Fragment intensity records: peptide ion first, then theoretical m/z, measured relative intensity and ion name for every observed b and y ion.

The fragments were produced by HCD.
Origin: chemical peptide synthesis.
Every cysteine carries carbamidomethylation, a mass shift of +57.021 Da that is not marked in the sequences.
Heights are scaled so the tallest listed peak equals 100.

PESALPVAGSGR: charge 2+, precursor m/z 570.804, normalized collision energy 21
227.103; 23 b2
232.140; 1 y2
314.135; 7 b3
319.172; 1 y3
322.180; 1 y7(2+)
376.194; 4 y4
378.722; 1 y8(2+)
385.172; 12 b4
447.231; 3 y5
498.256; 51 b5
522.278; 1 y11(2+)
546.299; 2 y6
595.309; 1 b6
643.352; 100 y7
694.377; 2 b7
756.436; 11 y8
765.414; 2 b8
827.473; 6 y9
914.505; 31 y10
1043.548; 4 y11

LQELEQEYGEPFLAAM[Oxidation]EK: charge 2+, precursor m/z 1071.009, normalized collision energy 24
147.113; 3 y1
242.150; 31 b2
276.155; 6 y2
371.193; 44 b3
423.191; 17 y3
484.277; 15 b4
494.228; 38 y4
565.265; 38 y5
613.319; 20 b5
678.349; 17 y6
741.378; 14 b6
825.417; 3 y7
870.420; 29 b7
922.470; 100 y8
950.438; 4 y16(2+)
1014.467; 3 y17(2+)
1033.484; 27 b8
1051.513; 13 y9
1090.505; 8 b9
1108.534; 68 y10
1219.548; 38 b10
1271.598; 48 y11
1400.640; 28 y12
1463.669; 5 b12
1528.699; 25 y13
1576.753; 8 b13
1647.790; 4 b14
1657.741; 19 y14
1718.827; 2 b15
1770.825; 5 y15
1899.868; 5 y16

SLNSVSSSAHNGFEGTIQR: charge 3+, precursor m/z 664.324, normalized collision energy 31
175.119; 12 y1
201.123; 36 b2
574.331; 22 y5
579.786; 30 y10(2+)
615.305; 9 y11(2+)
658.821; 17 y12(2+)
702.337; 22 y13(2+)
737.831; 9 b15(2+)
745.853; 100 y14(2+)
795.387; 38 y15(2+)
838.903; 39 y16(2+)
895.924; 68 y17(2+)
907.463; 33 y8
1021.506; 37 y9
1158.565; 21 y10